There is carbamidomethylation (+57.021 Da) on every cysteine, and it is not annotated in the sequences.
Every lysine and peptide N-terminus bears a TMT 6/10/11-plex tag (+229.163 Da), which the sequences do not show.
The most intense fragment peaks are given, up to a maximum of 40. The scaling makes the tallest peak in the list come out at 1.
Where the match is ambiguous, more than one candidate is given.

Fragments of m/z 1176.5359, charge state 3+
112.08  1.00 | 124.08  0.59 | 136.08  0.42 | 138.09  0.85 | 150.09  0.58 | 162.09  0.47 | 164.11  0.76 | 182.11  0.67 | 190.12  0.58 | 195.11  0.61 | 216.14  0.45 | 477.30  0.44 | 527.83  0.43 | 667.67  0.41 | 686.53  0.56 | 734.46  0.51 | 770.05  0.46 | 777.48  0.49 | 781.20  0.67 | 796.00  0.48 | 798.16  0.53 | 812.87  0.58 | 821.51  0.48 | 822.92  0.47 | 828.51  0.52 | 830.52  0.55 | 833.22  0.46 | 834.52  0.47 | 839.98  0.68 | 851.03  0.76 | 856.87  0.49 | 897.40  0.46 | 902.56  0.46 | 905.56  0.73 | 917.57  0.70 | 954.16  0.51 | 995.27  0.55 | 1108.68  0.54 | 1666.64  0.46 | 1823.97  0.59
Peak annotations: no ion series assigned
Candidates, best first: no reliable match
Observed mass: 3526.586 Da

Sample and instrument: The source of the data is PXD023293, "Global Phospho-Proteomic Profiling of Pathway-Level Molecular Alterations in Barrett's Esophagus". In terms of species, the sample is from Homo sapiens. Sample conditions: material: esophageal biopsy; multiplexed: Barrett's esophagus, paired adjacent normal and non-Barrett's control biopsies. Enzyme: trypsin. Measurements were performed with Q Exactive HF-X as the instrument. Fragments with a clear isotope pattern were recalculated as singly charged ions.